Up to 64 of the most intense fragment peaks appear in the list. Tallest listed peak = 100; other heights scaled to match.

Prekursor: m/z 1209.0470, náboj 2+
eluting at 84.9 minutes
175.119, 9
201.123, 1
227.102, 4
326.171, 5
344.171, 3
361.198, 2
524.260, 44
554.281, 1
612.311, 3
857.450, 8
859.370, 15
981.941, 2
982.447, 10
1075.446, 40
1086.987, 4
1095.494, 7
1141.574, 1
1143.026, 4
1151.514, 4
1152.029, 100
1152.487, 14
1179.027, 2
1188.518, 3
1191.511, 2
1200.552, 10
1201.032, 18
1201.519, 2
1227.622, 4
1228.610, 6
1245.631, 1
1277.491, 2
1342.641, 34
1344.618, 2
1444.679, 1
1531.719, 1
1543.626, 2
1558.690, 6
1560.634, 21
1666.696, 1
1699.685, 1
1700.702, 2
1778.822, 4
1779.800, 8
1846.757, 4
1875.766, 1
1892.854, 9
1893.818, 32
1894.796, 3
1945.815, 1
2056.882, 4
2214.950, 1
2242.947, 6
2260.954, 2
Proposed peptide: DLPEVFRPWSDSEGYDYWR (near certain, 99%)
Calculated mass: 2416.0760 Da | Precursor mass error: +1.4 ppm | Share of listed intensity explained: 55% | Backbone bonds with an ion: 13 of 18 | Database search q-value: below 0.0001 | Protein: Phenol 2-monooxygenase (SMACR_03046, A0A8S8ZU06) | Residues: 549-567 | Residues the ladder does not order: L2-P3, F6-R7, P8-W9, S12-E13, G14-Y15
Assigned peaks:
m/z 175.119: y1 +R
m/z 361.198: y2 +W
m/z 524.260: y3 +Y
m/z 859.370: y6 +GYD
m/z 1075.446: y8 +SE
m/z 1277.491: y10 +SD
m/z 1560.634: y12 +PW
m/z 981.941: y15 2+ +VFR
m/z 1151.514: y18 2+ +LPE
m/z 326.171: b3 +DLP
m/z 554.281: b5 +EV
m/z 857.450: b7 +FR
m/z 1227.622: b10 +PWS
m/z 1342.641: b11 +D
m/z 1558.690: b13 +SE
m/z 1778.822: b15 +GY
m/z 1893.818: b16 +D
m/z 2056.882: b17 +Y
m/z 2242.947: b18 +W
m/z 344.171: y2-NH3
m/z 1543.626: y12-NH3
m/z 1699.685: y13-NH3
m/z 1846.757: y14-NH3
m/z 1945.815: y15-NH3
m/z 1143.026: y18-NH3 2+
m/z 201.123: a2
m/z 227.102: internal PE

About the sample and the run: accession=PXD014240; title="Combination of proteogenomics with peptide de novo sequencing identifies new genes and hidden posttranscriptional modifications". Species sampled: Sordaria macrospora. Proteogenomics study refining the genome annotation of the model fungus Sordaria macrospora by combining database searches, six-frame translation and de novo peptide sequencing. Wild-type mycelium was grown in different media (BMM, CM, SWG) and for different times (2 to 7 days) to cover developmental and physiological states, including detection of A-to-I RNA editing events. The sample: strain: R19027 (wild type); genotype: wild type; genome: PRJNA391581; material: mycelium; time: 7 days; medium: BMM liquid medium; method: trypsin digestion, pH 8. Digestion enzyme: trypsin.